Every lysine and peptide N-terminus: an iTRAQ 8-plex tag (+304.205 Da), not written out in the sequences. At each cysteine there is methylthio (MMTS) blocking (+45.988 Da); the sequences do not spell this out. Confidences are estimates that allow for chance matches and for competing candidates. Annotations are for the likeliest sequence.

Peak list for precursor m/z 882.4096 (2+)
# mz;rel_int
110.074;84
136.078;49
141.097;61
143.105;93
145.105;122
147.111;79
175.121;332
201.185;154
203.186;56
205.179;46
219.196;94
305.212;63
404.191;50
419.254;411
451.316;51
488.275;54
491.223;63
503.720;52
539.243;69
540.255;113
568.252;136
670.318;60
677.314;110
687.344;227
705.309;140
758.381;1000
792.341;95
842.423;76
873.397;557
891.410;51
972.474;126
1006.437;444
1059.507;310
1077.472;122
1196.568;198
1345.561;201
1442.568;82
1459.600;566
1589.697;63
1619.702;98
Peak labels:
175.12	y1
404.19	y4
491.22	y5
687.34	y7
758.38	y8
873.40	y9
972.47	y10
1059.51	y11
1196.57	y12
1345.56	y13
419.25	b1
568.25	b2
705.31	b3
792.34	b4
891.41	b5
1006.44	b6
1077.47	b7
539.24	b7(2+)
1589.70	b13
670.32	y7-NH3
540.26	a2
677.31	a3
110.07	imm. H
305.21	whole tag
Putative peptide: NCHSVDAPVSGGDR, very high, 99%
Precursor mass error: +0.7 ppm | Share of listed intensity explained: 74% | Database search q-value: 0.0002 | Residues the ladder does not order: P8-V9, G11-D13

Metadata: Species in the dataset: Lupinus albus and Lupinus mutabilis. Sample conditions: material: embryonic axes; time: 96 h in vitro culture; medium: Heller medium. Enzyme: trypsin. Acquired on Q Exactive.